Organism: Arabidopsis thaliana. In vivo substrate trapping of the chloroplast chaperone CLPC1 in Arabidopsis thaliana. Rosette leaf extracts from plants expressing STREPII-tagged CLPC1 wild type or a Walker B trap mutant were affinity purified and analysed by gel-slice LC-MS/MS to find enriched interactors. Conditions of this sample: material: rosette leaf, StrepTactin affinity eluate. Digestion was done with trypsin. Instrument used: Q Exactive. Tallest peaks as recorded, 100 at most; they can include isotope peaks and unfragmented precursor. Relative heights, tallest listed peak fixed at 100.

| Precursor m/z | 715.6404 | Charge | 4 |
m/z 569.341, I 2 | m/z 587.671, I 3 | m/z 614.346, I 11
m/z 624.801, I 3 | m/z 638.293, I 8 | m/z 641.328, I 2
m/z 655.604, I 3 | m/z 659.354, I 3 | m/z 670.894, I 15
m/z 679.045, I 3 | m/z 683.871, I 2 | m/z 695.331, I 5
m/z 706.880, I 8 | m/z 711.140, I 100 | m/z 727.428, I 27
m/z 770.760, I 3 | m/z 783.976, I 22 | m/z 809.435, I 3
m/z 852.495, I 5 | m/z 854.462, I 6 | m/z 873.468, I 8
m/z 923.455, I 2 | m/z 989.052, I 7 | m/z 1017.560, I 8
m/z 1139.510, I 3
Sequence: QLGHNYIGSE(+57.02)HLLLGLLREGEGVAAR, probability 0.35
Precursor neutral mass: 2858.532 Da
Labelled peaks: 614.346 y_12^2+, 638.293 b_11-H2O^2+, 659.354 y_7, 670.894 y_13^2+, 695.331 b_6-H2O, 711.140 prec-H2O^4+, 727.428 y_14^2+, 770.760 y_21^3+, 783.976 y_15^2+, 852.495 y_16^2+, 854.462 y_23^3+, 873.468 y_24^3+, 989.052 y_18^2+, 1017.560 y_19^2+, 1139.510 b_10-NH3